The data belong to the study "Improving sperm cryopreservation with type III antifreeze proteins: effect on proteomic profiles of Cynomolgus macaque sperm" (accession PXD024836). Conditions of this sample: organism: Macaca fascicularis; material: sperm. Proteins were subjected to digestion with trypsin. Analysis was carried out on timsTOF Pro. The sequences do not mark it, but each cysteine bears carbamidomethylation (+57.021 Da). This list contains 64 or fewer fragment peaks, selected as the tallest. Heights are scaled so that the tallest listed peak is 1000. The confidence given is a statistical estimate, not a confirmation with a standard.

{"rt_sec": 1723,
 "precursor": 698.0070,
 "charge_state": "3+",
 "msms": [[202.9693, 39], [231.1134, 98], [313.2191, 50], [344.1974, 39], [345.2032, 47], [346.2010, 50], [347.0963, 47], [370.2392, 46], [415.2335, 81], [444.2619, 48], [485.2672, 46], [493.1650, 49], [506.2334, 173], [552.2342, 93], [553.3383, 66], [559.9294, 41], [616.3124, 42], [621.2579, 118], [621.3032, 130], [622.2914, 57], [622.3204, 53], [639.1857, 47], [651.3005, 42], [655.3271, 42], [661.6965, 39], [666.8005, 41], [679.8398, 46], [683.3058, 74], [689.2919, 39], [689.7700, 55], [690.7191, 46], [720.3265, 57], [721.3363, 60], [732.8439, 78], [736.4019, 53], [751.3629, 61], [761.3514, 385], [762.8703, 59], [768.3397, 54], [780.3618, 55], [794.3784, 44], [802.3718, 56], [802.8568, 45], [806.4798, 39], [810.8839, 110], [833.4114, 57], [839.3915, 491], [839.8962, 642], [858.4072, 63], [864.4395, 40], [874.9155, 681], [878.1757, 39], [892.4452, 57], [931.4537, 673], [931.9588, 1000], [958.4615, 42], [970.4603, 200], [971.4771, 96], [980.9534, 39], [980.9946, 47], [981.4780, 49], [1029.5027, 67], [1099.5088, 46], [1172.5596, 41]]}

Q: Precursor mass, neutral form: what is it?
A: 2090.999 Da, which is the difference m/z − 1.00728 multiplied by 3.

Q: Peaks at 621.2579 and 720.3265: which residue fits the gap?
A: The spacing comes out at 99.0686. That corresponds to valine (V), residue mass 99.0684.

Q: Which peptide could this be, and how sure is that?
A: MVLAGVGVEHEHLVDCAQK, probability 0.99

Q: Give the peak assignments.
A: 931.9588 is y17++ iso1, 874.9155 is y16++, 931.4537 is y17++, 839.8962 is y15++ iso1, 839.3915 is y15++, 761.3514 is y13++, 970.4603 is y8, 506.2334 is y4, 621.3032 is b12-H2O++, 621.2579 is y5, 810.8839 is y14++, 231.1134 is b2, 415.2335 is b4, 732.8439 is y12++, 683.3058 is y11++, 720.3265 is y6, 833.4114 is y7, 802.3718 is y14-NH3++, 346.2010 is y3, 980.9946 is y18++, 347.0963 is int DCA, 1099.5088 is y9, 344.1974 is b3

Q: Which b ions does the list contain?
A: b2, b3 and b4.

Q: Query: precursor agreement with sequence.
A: m/z (calc) = 698.0153; error = -11.9 ppm.

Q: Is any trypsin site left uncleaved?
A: The peptide contains none.

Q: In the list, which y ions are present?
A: y3, y4, y5, y6, y7, y8, y9, y11, y12, y13, y14, y15, y16, y17 and y18.